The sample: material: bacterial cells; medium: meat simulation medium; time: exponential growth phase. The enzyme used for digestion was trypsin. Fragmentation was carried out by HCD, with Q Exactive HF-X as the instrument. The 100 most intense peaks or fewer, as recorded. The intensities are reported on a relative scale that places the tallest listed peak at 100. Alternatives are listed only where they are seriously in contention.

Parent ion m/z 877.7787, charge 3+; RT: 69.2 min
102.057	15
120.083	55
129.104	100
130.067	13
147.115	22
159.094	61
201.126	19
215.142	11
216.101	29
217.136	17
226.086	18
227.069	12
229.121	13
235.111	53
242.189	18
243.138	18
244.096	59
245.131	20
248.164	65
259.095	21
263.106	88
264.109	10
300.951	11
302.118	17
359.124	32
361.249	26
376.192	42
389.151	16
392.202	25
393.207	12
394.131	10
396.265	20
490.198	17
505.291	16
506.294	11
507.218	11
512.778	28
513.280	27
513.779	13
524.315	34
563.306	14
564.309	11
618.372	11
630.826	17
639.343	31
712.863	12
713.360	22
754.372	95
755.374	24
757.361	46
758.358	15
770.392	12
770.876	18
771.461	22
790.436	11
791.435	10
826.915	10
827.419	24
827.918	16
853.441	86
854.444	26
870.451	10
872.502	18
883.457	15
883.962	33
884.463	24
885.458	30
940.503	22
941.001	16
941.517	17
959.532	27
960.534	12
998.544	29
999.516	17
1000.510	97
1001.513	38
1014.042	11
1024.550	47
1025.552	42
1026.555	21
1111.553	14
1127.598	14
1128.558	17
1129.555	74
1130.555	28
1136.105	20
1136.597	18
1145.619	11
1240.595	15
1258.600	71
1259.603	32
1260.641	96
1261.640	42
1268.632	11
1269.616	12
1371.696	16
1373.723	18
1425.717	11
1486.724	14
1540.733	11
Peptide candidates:
1) DFIKPGITSWDIEEFVDDYITK (confidence 0.99)
PTMs: none
Theoretical neutral mass: 2630.2792 Da
Precursor error: +13.3 ppm
Share of listed intensity explained: 62%
Backbone bonds with an ion: 16 of 21
Protein match: Methionine aminopeptidase (map, A0A7Z8D0P1)
Matched peaks:
147.115,y1
248.164,y2
361.249,y3
524.315,y4
639.343,y5
754.372,y6
853.441,y7
1000.510,y8
1129.555,y9
1258.600,y10
1371.696,y11
1486.724,y12
263.106,b2
376.192,b3
872.502,b8
959.532,b9
1145.619,b10
1260.641,b11
630.826,b11++
1373.723,b12
129.104,y1-H2O
1111.553,y9-H2O
1240.595,y10-H2O
1127.598,b10-H2O
235.111,a2
201.126,int DI-CO
215.142,int IT
229.121,int DI
242.189,int IK
243.138,int IE
259.095,int EE
302.118,int WD
389.151,int SWD
394.131,int DDY
396.265,int IKPG
490.198,int TSWD
507.218,int DDYI
102.057,immonium E
120.083,immonium F
159.094,immonium W
264.109,b2 isotope
755.374,y6 isotope
854.444,y7 isotope
960.534,b9 isotope
1001.513,y8 isotope
1130.555,y9 isotope
1259.603,y10 isotope
1261.640,b11 isotope